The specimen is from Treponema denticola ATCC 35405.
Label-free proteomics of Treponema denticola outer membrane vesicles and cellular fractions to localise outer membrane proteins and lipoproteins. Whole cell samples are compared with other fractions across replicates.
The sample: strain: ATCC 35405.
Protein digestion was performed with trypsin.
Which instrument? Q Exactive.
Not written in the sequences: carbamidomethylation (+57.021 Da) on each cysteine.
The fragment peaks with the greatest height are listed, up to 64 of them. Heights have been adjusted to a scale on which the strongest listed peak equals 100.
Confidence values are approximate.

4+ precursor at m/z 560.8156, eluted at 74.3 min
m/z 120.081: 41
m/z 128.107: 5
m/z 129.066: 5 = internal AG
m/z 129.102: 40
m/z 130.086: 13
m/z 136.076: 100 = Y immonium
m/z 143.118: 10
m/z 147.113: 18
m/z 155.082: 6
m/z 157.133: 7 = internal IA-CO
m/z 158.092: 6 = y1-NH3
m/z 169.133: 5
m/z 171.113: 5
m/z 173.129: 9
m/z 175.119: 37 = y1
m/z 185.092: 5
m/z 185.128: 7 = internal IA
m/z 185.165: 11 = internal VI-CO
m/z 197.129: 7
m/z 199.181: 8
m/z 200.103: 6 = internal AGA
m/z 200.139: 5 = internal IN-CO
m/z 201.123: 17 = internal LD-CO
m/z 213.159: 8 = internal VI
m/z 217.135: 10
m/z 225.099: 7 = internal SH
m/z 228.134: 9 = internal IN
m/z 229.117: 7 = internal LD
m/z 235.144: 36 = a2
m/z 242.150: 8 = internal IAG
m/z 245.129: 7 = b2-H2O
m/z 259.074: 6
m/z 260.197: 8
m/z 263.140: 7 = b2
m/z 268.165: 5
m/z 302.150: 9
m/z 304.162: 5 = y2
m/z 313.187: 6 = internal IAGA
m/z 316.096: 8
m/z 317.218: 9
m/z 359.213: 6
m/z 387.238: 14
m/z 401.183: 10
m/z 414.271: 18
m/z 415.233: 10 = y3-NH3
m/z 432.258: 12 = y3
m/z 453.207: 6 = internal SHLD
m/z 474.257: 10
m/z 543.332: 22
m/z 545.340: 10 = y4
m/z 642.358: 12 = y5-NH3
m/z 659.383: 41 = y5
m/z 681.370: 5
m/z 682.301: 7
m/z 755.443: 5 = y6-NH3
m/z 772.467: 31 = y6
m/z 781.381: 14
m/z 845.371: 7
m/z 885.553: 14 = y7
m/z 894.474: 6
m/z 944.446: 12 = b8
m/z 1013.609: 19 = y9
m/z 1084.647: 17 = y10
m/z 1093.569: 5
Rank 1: VYTQSHLDVIAGALINIKER
Chance of being right: 99%
Chemical formula: C100H166N28O30; Precursor mass error: +0.4 ppm; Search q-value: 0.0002; From protein: Tryptophanase (tnaA, Q73R41); Residues: 413-432; Residues whose order the peaks leave open: V1-Y2, T3-D8, V9-I10, G12-A13